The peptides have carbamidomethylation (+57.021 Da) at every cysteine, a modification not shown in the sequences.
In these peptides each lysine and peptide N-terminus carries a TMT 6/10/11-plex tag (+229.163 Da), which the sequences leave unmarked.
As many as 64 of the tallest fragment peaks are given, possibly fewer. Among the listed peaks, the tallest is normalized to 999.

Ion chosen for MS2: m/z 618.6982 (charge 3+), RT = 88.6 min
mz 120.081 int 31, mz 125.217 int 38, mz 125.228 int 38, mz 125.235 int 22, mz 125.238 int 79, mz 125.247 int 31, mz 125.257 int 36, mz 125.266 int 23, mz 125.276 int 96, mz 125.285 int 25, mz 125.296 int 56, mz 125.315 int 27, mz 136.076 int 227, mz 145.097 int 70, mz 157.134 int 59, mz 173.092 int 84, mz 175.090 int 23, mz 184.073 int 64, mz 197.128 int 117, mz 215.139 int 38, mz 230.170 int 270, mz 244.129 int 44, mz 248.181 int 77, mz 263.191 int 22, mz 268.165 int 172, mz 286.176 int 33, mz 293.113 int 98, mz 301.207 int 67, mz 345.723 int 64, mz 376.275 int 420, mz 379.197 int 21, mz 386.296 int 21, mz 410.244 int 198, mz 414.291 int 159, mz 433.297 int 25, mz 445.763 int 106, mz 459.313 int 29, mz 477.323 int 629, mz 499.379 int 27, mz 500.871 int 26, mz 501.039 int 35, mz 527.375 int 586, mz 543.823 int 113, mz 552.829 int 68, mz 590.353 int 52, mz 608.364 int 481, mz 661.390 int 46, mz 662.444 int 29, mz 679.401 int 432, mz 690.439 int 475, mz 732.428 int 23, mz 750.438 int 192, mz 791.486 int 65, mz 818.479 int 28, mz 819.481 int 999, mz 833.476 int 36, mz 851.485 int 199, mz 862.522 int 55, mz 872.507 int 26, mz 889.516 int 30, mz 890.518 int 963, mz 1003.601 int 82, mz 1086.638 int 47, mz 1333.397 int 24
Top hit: ALLYEAITAAMTK
Match confidence: 99%
Could also be: none found
PTMs: only the fixed ones
Molecular formula: C79[13C]8H146N16[15N]2O23S
Calculated mass: 1853.0738 Da
Precursor mass error: -0.6 ppm
Matched intensity: 83%
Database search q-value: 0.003
Protein: Apolipoprotein A-I (A0A8C4Z1V4)
Location: 294-306
Organism: Gadus morhua
Termini: one end was not made by the enzyme
Assignments: 136.076 (Imm-Y) | 145.097 (int(TA-28)) | 173.092 (int(TA)) | 197.128 (int(IT-18)) | 215.139 (int(IT)) | 230.170 (tag ion) | 244.129 (int(TAA)) | 268.165 (int(AIT-18)) | 286.176 (int(AIT)) | 293.113 (int(YE)) | 301.207 (b1) | 376.275 (y1) | 386.296 (a2) | 414.291 (b2) | 459.313 (y2-18) | 477.323 (y2) | 499.379 (a3) | 527.375 (b3) | 590.353 (y3-18) | 608.364 (y3) | 661.390 (y4-18) | 662.444 (a4) | 679.401 (y4) | 690.439 (b4) | 732.428 (y5-18) | 750.438 (y5) | 791.486 (a5) | 819.481 (b5) | 833.476 (y6-18) | 851.485 (y6) | 862.522 (a6) | 872.507 (b6-18) | 890.518 (b6) | 1003.601 (b7) | 1086.638 (b8-18)

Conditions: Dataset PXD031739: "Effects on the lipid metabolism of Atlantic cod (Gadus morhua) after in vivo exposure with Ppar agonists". Taxon: Gadus morhua. Experimental condition: material: liver. Digested with trypsin. Fragment spectra were generated by HCD and measured on Q Exactive.